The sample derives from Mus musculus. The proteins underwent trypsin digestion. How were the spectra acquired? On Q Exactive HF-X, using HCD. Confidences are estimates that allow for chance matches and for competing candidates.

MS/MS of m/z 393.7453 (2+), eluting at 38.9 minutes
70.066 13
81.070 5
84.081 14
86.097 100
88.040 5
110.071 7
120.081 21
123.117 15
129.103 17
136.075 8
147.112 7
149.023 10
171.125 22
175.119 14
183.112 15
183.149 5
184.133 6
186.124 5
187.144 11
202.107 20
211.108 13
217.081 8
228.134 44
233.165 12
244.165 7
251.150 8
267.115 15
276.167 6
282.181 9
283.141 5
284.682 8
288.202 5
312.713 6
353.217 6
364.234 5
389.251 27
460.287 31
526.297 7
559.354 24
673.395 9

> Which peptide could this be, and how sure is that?
- LNVALTR (0.99)

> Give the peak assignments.
- 86.097: imm(L/I)
- 175.119: y1
- 211.108: b2-NH3
- 228.134: b2
- 276.167: y2
- 389.251: y3
- 460.287: y4
- 559.354: y5
- 673.395: y6

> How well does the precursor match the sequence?
The deviation from the calculated m/z of 393.7452 is +0.1 ppm.

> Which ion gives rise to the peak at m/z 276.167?
That peak, m/z 276.167, is y2: the last 2 residues (TR), charge 1+.

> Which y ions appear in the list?
y1, y2, y3, y4, y5 and y6.